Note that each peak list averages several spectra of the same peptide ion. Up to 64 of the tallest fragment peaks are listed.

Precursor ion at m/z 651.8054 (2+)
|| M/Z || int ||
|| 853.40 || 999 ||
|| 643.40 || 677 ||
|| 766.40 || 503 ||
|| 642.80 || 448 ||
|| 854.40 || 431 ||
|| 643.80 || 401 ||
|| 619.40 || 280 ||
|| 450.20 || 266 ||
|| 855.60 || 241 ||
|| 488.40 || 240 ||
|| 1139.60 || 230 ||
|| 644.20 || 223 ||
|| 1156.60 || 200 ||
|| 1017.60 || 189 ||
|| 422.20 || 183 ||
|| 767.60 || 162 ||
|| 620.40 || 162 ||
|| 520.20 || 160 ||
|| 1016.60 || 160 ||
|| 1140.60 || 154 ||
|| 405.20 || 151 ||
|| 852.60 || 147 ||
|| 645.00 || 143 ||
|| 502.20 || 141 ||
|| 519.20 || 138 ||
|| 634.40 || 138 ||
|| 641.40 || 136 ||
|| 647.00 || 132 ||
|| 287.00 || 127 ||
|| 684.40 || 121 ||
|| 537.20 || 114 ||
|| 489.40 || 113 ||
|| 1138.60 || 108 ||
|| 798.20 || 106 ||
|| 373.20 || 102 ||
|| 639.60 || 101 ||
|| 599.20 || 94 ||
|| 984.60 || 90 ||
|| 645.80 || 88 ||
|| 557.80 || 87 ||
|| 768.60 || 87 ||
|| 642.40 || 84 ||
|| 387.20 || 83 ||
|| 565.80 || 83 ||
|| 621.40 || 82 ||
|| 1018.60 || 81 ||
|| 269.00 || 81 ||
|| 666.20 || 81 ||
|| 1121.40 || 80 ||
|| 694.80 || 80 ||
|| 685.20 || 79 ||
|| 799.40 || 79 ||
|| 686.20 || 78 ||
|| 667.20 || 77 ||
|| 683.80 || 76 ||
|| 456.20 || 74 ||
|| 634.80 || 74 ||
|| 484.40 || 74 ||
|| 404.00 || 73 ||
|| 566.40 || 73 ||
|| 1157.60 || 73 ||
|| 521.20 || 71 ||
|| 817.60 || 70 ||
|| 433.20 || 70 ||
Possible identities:
* DGNYSFMDLIK	high, 99%
Calculated monoisotopic mass: 1301.5962 Da
Bonds covered: 8 of 10
Residues the ladder does not order: D1-G2
Fragment ions: 287.00: b3, 373.20: y3, 422.20: a4, 433.20: b4-NH3, 450.20: b4, 488.40: y4, 519.20: b5-H2O, 520.20: b5-NH3, 521.20: b5-NH3 13C, 537.20: b5, 565.80: y9^2+, 619.40: y5, 642.80: precursor-H2O^2+, 666.20: b6-H2O, 684.40: b6, 766.40: y6, 767.60: y6 13C, 853.40: y7, 854.40: y7 13C, 1016.60: y8, 1138.60: b10-H2O, 1139.60: b10-NH3, 1140.60: b10-NH3 13C, 1156.60: b10, 1157.60: b10 13C

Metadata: Sampled organism(s): Danio rerio. Fragmentation = CID. Fragments were measured at unit resolution, so match them within 0.5 m/z.